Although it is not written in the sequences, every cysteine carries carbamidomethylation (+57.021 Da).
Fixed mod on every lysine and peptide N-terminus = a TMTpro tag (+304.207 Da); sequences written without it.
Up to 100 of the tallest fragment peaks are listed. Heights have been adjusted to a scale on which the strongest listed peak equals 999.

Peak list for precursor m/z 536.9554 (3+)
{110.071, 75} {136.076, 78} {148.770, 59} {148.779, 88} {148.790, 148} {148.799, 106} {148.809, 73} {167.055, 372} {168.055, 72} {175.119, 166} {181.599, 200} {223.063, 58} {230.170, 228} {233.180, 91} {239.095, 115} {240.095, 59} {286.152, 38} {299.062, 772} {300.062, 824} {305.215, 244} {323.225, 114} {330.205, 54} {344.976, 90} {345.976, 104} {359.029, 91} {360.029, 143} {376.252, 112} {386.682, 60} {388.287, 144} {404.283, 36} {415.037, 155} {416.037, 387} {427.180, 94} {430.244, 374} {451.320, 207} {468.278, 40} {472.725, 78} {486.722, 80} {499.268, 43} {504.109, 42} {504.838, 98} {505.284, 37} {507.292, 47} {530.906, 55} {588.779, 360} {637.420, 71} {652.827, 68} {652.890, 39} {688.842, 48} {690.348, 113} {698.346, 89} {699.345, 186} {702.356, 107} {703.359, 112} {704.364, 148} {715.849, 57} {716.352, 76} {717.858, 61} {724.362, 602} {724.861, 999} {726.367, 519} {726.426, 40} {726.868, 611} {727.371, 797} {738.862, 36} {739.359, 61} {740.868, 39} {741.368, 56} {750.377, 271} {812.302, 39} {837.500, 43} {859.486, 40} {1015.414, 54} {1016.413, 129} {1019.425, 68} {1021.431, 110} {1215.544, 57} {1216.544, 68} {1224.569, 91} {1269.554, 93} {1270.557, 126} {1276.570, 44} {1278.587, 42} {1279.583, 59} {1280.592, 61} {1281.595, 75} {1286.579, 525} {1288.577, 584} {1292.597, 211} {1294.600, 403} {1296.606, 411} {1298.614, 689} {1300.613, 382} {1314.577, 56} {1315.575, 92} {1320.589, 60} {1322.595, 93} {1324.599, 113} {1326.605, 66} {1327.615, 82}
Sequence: not identified

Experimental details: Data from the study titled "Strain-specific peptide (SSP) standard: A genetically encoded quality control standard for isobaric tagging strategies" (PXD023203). The origin of the sample is Mus musculus. Cleavage enzyme: trypsin. Mass spectrometer Orbitrap Eclipse, fragmentation HCD.